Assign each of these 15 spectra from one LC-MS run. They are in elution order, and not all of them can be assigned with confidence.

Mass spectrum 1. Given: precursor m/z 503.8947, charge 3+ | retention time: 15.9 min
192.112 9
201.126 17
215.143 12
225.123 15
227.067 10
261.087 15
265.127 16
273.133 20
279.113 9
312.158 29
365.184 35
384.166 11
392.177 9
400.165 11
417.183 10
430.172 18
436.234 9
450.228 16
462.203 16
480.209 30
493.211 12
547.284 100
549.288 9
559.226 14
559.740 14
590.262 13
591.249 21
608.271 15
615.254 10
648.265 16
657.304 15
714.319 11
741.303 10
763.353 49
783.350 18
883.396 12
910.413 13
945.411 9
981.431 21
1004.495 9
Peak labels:
201.126  a2+
265.127  b4++
365.184  y3+
392.177  b3+
430.172  internal EYH
462.203  y4-H2O+
480.209  y4+
559.740  y11++
590.262  y5-H2O+
591.249  y5-NH3+
608.271  y5+
657.304  b6+
714.319  b7+
783.350  b8-H2O+
981.431  y10+
Candidate peptides:
1) VEYHAGGSTQN(deam)SMK, probability 0.98
Chemical formula: C62H96N18O24S; Share of listed intensity explained: 38%; From protein: Adenosine kinase (Adk, Q64640); Precursor neutral mass: 1508.662 Da

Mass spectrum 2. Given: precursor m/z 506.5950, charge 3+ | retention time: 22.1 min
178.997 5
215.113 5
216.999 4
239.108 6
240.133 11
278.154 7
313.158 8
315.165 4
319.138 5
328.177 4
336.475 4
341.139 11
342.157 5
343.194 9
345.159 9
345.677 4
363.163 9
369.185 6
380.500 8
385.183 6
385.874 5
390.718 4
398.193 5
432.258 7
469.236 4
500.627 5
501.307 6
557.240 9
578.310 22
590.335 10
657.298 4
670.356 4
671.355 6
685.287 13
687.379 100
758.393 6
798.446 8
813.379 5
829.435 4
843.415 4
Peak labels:
345.159  b3-H2O+
363.163  b3+
385.874  y11+++
432.258  y4+
557.240  b5-H2O+
578.310  y11++
590.335  y6+
670.356  y7-NH3+
685.287  b6-H2O+
687.379  y7+
798.446  y8-NH3+
813.379  b7-H2O+
Candidate peptides:
1) QAYPDQKPGTSGLR, probability 0.85
2) other, probability 0.15
Chemical formula: C65H104N20O22; Share of listed intensity explained: 56%; From protein: Phosphoglucomutase-1 (Pgm1, P38652); Precursor neutral mass: 1516.763 Da; Peptide ends: one end was not made by the enzyme

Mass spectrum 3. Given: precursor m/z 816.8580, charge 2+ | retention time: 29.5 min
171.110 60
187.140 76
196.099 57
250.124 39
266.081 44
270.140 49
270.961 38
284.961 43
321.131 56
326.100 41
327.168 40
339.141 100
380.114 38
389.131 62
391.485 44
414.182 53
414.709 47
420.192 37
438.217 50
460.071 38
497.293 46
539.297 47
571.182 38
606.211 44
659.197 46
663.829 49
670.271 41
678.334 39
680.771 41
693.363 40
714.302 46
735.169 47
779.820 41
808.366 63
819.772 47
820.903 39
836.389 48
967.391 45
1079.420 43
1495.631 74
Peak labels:
321.131  b4-H2O+
339.141  b4+
420.192  b5-H2O+
438.217  b5+
670.271  b13-H2O++
967.391  y8+
1079.420  y9-NH3+
1495.631  y14+
Candidate peptides:
1) HGGSVVEMQGDEMTR, probability 0.65
2) other, probability 0.35
Precursor neutral mass: 1631.701 Da

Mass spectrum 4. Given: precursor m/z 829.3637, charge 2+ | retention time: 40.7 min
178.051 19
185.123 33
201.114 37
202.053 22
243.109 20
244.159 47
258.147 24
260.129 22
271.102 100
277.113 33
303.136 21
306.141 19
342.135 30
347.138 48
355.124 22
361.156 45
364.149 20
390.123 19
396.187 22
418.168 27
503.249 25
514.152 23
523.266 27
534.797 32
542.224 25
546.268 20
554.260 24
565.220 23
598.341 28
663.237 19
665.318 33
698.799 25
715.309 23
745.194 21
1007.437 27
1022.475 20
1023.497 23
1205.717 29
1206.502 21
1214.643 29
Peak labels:
258.147  y2-H2O+
271.102  b3-H2O+
364.149  internal SFE
396.187  y9-H2O++
418.168  b4-H2O+
503.249  y5-H2O+
565.220  b5+
665.318  y7+
1022.475  y12+
Candidate peptides:
1) (carb)-GTSFEAAAASGGSASSEK, probability 0.40
2) other, probability 0.60
Precursor neutral mass: 1656.713 Da

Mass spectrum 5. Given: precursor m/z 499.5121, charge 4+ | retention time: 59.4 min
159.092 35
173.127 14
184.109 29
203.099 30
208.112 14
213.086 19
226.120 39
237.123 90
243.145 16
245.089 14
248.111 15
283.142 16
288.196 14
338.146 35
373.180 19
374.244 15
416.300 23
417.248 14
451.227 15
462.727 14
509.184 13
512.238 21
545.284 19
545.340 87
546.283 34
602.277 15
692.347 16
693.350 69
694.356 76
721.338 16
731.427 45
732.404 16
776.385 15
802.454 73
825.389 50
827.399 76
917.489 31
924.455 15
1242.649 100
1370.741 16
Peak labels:
159.092  imm W
173.127  a2+
416.300  y3+
512.238  internal PDIDA
545.340  y4+
731.427  y5+
802.454  y6+
917.489  y7+
1242.649  y10+
1370.741  y11+
Candidate peptides:
1) VTYFNKPDIDAWELRK, probability 0.90
Chemical formula: C93H139N23O26; Share of listed intensity explained: 35%; From protein: Cytochrome c oxidase subunit 5A, mitochondrial (Cox5a, P11240); Precursor neutral mass: 1994.019 Da; Peptide ends: one end was not made by the enzyme

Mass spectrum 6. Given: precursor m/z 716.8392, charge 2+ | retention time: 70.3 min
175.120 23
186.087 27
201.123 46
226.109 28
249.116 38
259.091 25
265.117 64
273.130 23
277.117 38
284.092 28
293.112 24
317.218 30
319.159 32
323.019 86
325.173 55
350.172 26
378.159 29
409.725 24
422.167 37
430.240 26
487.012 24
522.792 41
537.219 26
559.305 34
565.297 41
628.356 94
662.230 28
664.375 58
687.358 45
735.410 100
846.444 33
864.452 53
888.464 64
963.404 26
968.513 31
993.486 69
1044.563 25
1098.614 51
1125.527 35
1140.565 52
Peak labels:
175.120  y1+
265.117  a2+
293.112  b2+
422.167  b3-H2O+
664.375  y5+
735.410  y6+
846.444  y7-H2O+
864.452  y7+
993.486  y8+
1140.565  y9+
Candidate peptides:
1) EYFEEAVNYLR, probability 0.99
Chemical formula: C66H93N15O21; Share of listed intensity explained: 31%; Precursor neutral mass: 1431.664 Da; Peptide ends: one end was not made by the enzyme

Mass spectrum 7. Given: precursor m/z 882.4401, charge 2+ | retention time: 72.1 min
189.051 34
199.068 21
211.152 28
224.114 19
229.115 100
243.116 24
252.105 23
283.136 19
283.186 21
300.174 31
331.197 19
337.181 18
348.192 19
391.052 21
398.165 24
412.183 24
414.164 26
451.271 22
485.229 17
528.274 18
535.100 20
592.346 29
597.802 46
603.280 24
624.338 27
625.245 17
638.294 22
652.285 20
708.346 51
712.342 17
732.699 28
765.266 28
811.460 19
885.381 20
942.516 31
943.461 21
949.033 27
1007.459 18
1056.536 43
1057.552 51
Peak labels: no assignments
Candidate peptides: not identified
Precursor neutral mass: 1762.866 Da

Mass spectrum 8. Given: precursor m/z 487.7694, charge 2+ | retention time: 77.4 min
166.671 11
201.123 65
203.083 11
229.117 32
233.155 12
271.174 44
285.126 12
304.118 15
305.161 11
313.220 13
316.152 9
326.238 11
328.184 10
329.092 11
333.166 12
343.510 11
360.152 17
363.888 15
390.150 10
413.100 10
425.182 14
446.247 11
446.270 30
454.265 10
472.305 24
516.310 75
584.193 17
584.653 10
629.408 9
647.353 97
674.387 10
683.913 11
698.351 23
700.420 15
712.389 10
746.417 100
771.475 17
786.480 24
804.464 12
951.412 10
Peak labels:
201.123  a2+
229.117  b2+
271.174  y2-NH3+
328.184  b3+
516.310  y4+
647.353  y5+
746.417  y6+
Candidate peptides:
1) DLVMDILR, probability 0.50
2) other, probability 0.50
Precursor neutral mass: 973.524 Da

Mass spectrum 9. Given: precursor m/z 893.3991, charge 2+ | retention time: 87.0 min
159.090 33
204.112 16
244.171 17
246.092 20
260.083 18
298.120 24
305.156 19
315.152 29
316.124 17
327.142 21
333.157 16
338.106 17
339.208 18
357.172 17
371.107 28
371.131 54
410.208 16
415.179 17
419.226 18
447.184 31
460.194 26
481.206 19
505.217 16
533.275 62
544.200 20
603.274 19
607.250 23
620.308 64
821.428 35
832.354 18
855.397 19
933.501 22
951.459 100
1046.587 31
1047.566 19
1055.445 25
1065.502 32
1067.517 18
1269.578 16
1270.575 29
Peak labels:
159.090  imm W
305.156  y2-NH3+
371.131  b3-H2O+
533.275  y5+
603.274  y6-NH3+
620.308  y6+
951.459  y9+
1065.502  y10+
1269.578  y12+
Candidate peptides:
1) DSWQGFNPFSSGGPFR, probability 0.90
Chemical formula: C82H108N22O24; Share of listed intensity explained: 38%; From protein: DnaJ homolog subfamily C member 3 (Dnajc3, Q9R0T3); Precursor neutral mass: 1784.784 Da; Peptide ends: one end was not made by the enzyme

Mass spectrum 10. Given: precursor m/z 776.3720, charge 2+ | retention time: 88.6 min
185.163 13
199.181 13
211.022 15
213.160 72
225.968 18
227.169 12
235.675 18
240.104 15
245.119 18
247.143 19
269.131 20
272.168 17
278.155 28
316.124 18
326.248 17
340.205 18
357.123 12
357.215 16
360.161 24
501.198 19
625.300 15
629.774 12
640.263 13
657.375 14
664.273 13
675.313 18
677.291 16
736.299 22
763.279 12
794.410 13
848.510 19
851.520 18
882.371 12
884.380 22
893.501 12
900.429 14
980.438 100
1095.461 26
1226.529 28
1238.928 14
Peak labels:
185.163  a2+
213.160  b2+
278.155  y2+
326.248  b3+
360.161  internal LMD
980.438  y8+
1095.461  y9+
1226.529  y10+
Candidate peptides:
1) VILMDPFDDDLMK, probability 0.80
2) other, probability 0.20
Precursor neutral mass: 1550.729 Da

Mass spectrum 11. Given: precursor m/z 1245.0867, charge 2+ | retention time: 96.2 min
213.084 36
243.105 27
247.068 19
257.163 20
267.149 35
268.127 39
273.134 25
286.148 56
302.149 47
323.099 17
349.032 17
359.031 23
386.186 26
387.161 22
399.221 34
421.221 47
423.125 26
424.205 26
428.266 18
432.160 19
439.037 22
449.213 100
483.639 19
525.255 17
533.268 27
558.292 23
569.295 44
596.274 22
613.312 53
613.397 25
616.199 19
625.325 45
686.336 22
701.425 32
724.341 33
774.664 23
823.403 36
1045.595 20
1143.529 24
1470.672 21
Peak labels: no assignments
Candidate peptides: unidentified
Precursor neutral mass: 2488.159 Da

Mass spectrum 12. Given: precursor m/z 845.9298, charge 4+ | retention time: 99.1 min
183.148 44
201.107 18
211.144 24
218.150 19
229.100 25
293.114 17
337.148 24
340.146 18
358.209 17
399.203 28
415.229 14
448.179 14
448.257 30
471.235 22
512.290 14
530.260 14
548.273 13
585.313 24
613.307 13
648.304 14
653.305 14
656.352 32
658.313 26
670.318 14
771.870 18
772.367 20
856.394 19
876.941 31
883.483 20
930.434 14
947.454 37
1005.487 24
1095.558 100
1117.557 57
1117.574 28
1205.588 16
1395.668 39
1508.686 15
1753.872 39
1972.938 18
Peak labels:
218.150  y2+
340.146  internal AHM
358.209  internal PLF
399.203  internal GIPM
415.229  internal PLFG
448.179  internal FGDQ
448.257  y4+
471.235  internal IYHG
512.290  internal PMIGI
530.260  internal PLFGD
585.313  y5+
648.304  internal PDNIAH
656.352  y6+
658.313  internal PLFGDQ
771.870  y14++
772.367  y14++ 13C
876.941  y16++
883.483  y8+
947.454  b8+
1095.558  y10+
1117.574  b10+
1205.588  y11-H2O+
1395.668  y13+
Candidate peptides:
1) GLYEAIYHGIPMIGIPLFGDQPDNIAHMVAK, probability 0.90
Chemical formula: C156H238N38O42S2; Share of listed intensity explained: 60%; Precursor neutral mass: 3379.690 Da; Peptide ends: one end was not made by the enzyme

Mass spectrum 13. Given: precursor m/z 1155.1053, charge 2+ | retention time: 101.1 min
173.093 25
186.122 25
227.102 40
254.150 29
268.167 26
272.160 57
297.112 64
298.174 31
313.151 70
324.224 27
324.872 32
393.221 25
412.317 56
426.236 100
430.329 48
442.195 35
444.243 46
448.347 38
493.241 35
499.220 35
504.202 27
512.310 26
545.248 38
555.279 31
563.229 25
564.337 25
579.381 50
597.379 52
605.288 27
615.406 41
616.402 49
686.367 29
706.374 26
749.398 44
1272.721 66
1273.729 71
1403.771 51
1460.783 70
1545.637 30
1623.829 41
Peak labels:
173.093  b2+
254.150  internal AIS-H2O
268.167  b3-H2O+
272.160  internal AIS
298.174  internal PVT
393.221  y3+
426.236  b5-H2O+
444.243  b5+
686.367  b7+
749.398  y7+
1272.721  y12+
1273.729  y12+ 13C
1403.771  y13+
1460.783  y14+
1623.829  y15+
Candidate peptides:
1) TAISALEYGMPVTLIGEAVFAR, probability 0.90
Chemical formula: C105H169N25O31S; Share of listed intensity explained: 43%; Precursor neutral mass: 2308.196 Da; Peptide ends: one end was not made by the enzyme

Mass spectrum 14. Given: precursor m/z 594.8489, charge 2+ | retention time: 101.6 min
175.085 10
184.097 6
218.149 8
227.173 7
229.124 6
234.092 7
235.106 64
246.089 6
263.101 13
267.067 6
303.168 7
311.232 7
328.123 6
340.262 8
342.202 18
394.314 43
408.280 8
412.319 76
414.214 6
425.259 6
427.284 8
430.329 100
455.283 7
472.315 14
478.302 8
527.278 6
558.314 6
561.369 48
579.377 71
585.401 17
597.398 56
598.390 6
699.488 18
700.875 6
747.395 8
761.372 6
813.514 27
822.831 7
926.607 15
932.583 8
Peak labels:
229.124  y2-NH3+
235.106  a2+
263.101  b2+
342.202  internal LDI
455.283  y8-NH3++
472.315  y4+
585.401  y5+
813.514  y7+
926.607  y8+
Candidate peptides:
1) DFLDILLLAR, probability 0.70
2) other, probability 0.30
Precursor neutral mass: 1187.683 Da

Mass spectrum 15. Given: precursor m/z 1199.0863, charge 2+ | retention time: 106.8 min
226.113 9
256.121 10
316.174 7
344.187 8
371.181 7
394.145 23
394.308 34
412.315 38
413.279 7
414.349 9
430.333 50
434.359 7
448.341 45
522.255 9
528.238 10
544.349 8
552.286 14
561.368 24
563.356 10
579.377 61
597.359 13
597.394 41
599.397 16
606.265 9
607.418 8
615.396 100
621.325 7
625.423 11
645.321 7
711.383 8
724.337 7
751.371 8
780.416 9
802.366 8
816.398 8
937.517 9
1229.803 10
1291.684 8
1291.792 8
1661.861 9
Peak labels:
394.145  b3+
621.325  y5+
1661.861  y15+
Candidate peptides:
1) FDMVQDPMAALETLLTLGFER, probability 0.25
2) other, probability 0.75
Precursor neutral mass: 2396.158 Da

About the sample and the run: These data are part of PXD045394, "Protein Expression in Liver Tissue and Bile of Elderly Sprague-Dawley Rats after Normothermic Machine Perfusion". The analysed material came from Rattus norvegicus. Liver tissue homogenized and lyophilized; bile after 6 h perfusion; FASP digestion and desalting; nanoHPLC (UltiMate 3000) coupled to ESI-QTOF Impact II; ProteinScape label-free quantification, emPAI for bile. Experimental condition: strain: Sprague-Dawley; material: liver tissue. Digestion protease: trypsin. Mass spectrometer: impact II.